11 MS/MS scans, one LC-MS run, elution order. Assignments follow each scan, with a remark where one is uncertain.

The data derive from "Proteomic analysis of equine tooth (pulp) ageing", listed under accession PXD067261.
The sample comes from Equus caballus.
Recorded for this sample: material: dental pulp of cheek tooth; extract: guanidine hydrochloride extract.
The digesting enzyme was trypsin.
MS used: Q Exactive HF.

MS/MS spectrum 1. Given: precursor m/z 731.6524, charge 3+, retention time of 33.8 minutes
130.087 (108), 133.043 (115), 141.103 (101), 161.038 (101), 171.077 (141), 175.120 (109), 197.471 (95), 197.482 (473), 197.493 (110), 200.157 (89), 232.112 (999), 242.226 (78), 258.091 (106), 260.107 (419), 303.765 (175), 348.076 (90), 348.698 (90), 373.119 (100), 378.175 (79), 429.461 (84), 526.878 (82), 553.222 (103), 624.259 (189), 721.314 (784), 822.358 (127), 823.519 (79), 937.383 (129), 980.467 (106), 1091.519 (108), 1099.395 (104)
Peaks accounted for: 175.120 is y(1); 553.222 is y(4); 624.259 is y(5); 721.314 is y(6); 822.358 is y(7); 937.383 is y(8); 260.107 is b(2); 980.467 is b(10)-H2O; 133.043 is a(1); 232.112 is a(2); 258.091 is int PC(cam); 373.119 is int PC(cam)D
Proposed sequence: C(cam)VVVSHTAGSPC(cam)DTPASC(cam)MR selected as M+1 (prob. 90%)
Elemental formula: C86H142N28O31S4
Cleavages seen: 7 of 19
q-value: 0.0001
Precursor neutral mass: 2191.935 Da (M+1 peak)

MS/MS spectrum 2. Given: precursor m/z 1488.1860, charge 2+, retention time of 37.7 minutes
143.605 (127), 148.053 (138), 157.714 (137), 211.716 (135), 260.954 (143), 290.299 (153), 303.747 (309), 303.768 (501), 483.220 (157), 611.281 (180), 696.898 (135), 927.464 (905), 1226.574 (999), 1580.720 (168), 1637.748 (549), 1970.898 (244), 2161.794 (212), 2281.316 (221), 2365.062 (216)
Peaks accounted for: 927.464 is y(10); 1226.574 is y(13); 1580.720 is y(17); 1637.748 is y(18); 2365.062 is y(25); 483.220 is b(6); 611.281 is b(8)
Proposed sequence: GPP(ox)GASGAP(ox)GPQGFQGPAGEP(ox)GEP(ox)GQTGPAGAR (prob. 30%)
Precursor neutral mass: 2974.357 Da

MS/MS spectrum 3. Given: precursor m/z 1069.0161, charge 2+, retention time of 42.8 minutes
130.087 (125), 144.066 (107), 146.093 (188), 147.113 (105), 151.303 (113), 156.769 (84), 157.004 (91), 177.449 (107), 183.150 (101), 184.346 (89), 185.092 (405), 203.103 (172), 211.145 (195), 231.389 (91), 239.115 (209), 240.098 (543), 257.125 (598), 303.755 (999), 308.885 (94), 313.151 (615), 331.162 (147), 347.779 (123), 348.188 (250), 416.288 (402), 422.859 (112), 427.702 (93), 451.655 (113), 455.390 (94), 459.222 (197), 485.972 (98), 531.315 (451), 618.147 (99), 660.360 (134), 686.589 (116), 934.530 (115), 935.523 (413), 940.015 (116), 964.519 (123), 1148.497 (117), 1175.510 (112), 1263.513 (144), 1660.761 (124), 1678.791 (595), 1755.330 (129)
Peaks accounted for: 147.113 is y(1); 416.288 is y(4); 531.315 is y(5); 660.360 is y(6); 935.523 is y(8); 1678.791 is y(14); 203.103 is b(2); 331.162 is b(3); 459.222 is b(4); 130.087 is y(1)-NH3; 185.092 is b(2)-H2O; 313.151 is b(3)-H2O; 183.150 is int PL-CO; 211.145 is int PL; 257.125 is int QQ
Proposed sequence: TTQQPLEEC(cam)DFKEN(deam)GLVK (prob. 90%)
Elemental formula: C91H145N23O34S
Cleavages seen: 8 of 17
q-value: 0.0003
Precursor neutral mass: 2136.018 Da

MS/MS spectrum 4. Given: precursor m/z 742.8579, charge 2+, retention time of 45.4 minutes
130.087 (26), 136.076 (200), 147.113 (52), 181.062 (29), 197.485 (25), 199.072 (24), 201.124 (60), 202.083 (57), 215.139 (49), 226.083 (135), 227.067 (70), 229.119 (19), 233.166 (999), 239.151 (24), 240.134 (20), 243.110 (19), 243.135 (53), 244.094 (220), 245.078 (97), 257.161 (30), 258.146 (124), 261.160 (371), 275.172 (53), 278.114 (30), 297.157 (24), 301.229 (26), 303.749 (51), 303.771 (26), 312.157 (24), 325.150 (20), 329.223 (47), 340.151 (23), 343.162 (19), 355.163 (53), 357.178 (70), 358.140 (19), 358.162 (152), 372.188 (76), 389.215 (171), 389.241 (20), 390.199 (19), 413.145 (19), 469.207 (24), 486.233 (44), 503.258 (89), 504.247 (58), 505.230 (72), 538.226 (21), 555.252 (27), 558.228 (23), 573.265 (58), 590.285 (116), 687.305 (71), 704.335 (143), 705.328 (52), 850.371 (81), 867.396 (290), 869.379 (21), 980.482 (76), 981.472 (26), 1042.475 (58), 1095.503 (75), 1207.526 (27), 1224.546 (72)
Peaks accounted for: 147.113 is y(1); 275.172 is y(2); 389.215 is y(3); 503.258 is y(4); 590.285 is y(5); 704.335 is y(6); 867.396 is y(7); 980.482 is y(8); 1095.503 is y(9); 1224.546 is y(10); 261.160 is b(2); 390.199 is b(3); 505.230 is b(4); 130.087 is y(1)-NH3; 257.161 is y(2)-H2O; 258.146 is y(2)-NH3; 486.233 is y(4)-NH3; 573.265 is y(5)-NH3; 687.305 is y(6)-NH3; 850.371 is y(7)-NH3; 1207.526 is y(10)-NH3; 372.188 is b(3)-H2O; 233.166 is a(2); 201.124 is int DI-CO; 202.083 is int NS; 215.139 is int LQ(deam)-CO; 229.119 is int DI; 243.110 is int NQ; 243.135 is int LQ(deam); 245.078 is int Q(deam)D; 278.114 is int YN; 358.162 is int LQ(deam)D; 136.076 is Imm-Y
Proposed sequence: FLQ(deam)DIYNSNNQK (prob. 99%)
Elemental formula: C65H97N17O23
Cleavages seen: 10 of 11
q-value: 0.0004
Precursor neutral mass: 1483.701 Da

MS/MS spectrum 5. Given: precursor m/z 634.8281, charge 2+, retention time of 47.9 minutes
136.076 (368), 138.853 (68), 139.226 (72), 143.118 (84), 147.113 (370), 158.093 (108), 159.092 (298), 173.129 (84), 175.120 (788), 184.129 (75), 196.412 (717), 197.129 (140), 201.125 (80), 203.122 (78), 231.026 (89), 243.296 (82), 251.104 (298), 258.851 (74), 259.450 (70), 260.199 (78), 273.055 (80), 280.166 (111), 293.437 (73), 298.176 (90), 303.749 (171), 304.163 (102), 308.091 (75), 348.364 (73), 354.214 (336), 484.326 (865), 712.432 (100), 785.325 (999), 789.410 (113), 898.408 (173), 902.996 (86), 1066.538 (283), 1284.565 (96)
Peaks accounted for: 175.120 is y(1); 484.326 is y(4); 712.432 is y(6); 273.055 is b(2); 785.325 is b(6); 898.408 is b(7); 158.093 is y(1)-NH3; 354.214 is y(3)-NH3; 197.129 is int PV
Proposed sequence: C(pyrocam)EQRLDLPVR (prob. 75%)
Precursor neutral mass: 1267.642 Da

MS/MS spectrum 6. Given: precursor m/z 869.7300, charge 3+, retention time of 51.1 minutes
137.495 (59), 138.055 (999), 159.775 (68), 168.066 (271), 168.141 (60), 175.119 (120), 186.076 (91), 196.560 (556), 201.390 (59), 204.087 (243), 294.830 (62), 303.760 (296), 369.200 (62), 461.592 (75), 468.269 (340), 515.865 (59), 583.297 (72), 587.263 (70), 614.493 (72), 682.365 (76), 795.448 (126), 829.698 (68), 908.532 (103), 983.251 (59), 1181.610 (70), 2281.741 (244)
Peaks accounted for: 175.119 is y(1); 369.200 is y(3); 468.269 is y(4); 583.297 is y(5); 682.365 is y(6); 795.448 is y(7); 908.532 is y(8)
Proposed sequence: GSQTC(cam)EAGEM(ox)C(cam)QETLLLVDVGHR selected as M+1 (prob. 90%)
Elemental formula: C104H172N32O40S3
Cleavages seen: 7 of 22
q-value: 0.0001
Precursor neutral mass: 2606.168 Da (M+1 peak)

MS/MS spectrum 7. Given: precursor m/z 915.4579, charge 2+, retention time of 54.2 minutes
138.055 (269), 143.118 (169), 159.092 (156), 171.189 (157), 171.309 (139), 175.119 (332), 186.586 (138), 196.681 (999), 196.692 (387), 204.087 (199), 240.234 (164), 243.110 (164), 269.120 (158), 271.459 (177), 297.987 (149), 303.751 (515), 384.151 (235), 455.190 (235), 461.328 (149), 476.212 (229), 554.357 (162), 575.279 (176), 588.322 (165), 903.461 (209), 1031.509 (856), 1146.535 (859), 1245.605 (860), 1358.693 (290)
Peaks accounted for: 175.119 is y(1); 476.212 is y(4); 575.279 is y(5); 903.461 is y(8); 1031.509 is y(10); 1146.535 is y(11); 1245.605 is y(12); 1358.693 is y(13); 269.120 is b(4)-H2O; 384.151 is b(5)-NH3; 455.190 is b(6)-NH3; 243.110 is int AGN
Proposed sequence: GTAGNALVDGASQLVGEN(deam)R (prob. 85%)
Elemental formula: C74H124N24O30
Cleavages seen: 8 of 18
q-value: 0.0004
Precursor neutral mass: 1828.901 Da

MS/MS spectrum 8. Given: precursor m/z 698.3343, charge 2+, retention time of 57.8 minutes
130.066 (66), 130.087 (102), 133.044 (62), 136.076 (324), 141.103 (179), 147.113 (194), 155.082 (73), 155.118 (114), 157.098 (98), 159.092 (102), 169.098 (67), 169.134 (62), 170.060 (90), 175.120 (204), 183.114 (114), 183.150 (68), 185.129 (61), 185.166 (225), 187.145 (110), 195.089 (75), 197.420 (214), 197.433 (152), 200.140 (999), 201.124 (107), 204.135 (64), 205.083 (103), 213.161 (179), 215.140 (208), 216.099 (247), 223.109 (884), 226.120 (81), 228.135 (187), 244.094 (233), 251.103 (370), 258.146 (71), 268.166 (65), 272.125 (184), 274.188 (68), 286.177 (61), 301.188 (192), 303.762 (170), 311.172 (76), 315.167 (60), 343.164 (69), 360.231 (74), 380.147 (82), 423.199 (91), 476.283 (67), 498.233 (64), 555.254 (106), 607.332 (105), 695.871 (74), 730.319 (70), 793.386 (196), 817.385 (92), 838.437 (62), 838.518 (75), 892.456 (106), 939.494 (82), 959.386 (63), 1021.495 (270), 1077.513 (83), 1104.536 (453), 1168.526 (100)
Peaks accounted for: 205.083 is y(2); 793.386 is y(7); 892.456 is y(8); 1021.495 is y(9); 1168.526 is y(10); 228.135 is b(2); 1104.536 is y(10)-CH4SO; 311.172 is b(3)-CH4SO; 200.140 is a(2)
Proposed sequence: NIM(ox)EVLRGDFAD (prob. 70%)
Precursor neutral mass: 1394.654 Da

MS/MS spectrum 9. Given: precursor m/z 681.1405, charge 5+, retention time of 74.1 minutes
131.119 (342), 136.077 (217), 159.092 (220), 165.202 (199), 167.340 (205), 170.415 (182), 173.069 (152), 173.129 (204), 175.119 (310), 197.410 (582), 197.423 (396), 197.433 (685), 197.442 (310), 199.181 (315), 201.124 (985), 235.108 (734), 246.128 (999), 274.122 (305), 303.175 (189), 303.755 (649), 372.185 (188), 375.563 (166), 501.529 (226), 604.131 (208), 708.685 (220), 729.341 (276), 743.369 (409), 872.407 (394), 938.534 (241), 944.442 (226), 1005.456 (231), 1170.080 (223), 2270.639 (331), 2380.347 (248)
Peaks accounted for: 175.119 is y(1); 743.369 is y(6); 372.185 is y(6) 2+; 872.407 is y(7); 729.341 is b(6); 1005.456 is b(8); 201.124 is a(2)
Proposed sequence: DLKQEDFELLC(cam)LDGTRKPVAEAESC(cam)HLAR selected as M+1 (prob. 60%)
Precursor neutral mass: 3400.666 Da (M+1 peak)

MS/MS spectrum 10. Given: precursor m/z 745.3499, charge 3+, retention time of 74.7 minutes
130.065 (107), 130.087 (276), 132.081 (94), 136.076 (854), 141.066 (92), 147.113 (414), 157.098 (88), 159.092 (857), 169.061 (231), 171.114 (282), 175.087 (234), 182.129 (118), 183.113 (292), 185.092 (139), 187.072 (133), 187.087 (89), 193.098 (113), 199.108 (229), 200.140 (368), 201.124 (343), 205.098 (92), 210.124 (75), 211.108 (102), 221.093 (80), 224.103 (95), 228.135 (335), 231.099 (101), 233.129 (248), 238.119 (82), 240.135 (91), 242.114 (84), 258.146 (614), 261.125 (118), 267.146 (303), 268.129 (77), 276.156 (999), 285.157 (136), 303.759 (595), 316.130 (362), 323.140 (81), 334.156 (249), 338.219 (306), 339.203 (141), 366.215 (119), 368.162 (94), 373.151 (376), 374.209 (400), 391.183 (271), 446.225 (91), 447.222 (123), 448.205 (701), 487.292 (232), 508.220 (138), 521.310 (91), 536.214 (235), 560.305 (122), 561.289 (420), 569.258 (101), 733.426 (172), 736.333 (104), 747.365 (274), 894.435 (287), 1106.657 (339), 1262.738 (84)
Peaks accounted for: 147.113 is y(1); 276.156 is y(2); 391.183 is y(3); 448.205 is y(4); 561.289 is y(5); 747.365 is y(6); 894.435 is y(7); 187.072 is b(2); 130.087 is y(1)-NH3; 258.146 is y(2)-H2O; 187.087 is y(3)-H2O 2+; 169.061 is b(2)-H2O; 316.130 is b(3)-H2O; 373.151 is b(4)-H2O; 536.214 is b(5)-H2O; 736.333 is b(7)-H2O; 157.098 is int SP-CO; 171.114 is int LG; 183.113 is int LS-H2O; 185.092 is int SP; 193.098 is int GY-CO; 199.108 is int PT; 201.124 is int LS; 205.098 is int GF; 221.093 is int GY; 231.099 is int TE; 334.156 is int FW; 368.162 is int FGY; 136.076 is Imm-Y; 159.092 is Imm-W
Proposed sequence: EGFGYLSPTGTTEFWLGN(deam)EK (prob. 90%)
Elemental formula: C103H144N22O34
Cleavages seen: 8 of 19
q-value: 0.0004
Precursor neutral mass: 2233.028 Da

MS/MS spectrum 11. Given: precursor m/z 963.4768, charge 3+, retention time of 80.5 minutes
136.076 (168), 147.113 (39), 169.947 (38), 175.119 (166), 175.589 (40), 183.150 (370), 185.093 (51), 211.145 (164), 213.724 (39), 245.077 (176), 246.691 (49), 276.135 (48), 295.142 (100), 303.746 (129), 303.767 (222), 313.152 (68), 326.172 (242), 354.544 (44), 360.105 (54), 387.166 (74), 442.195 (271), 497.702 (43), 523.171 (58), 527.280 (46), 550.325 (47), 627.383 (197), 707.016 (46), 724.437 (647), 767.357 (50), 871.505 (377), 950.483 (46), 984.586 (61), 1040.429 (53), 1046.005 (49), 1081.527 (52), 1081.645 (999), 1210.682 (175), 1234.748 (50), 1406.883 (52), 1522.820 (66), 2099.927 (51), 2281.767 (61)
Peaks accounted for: 175.119 is y(1); 627.383 is y(5); 724.437 is y(6); 871.505 is y(7); 984.586 is y(8); 1081.645 is y(9); 1210.682 is y(10); 1522.820 is y(13); 1040.429 is b(8); 183.150 is int PL-CO; 185.093 is int PS; 211.145 is int PL; 245.077 is int DE; 276.135 is int FQ; 295.142 is int PSQ-H2O; 313.152 is int PSQ; 326.172 is int PLD; 360.105 is int DED; 442.195 is int PSQE; 523.171 is int YDED; 550.325 is int PPELI; 136.076 is Imm-Y
Proposed sequence: LYDEDEFQPLDPSQEPIFPPELIR selected as M+1 (prob. 90%)
Elemental formula: C133H195N29O43
Cleavages seen: 9 of 23
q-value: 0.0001
Precursor neutral mass: 2887.409 Da (M+1 peak)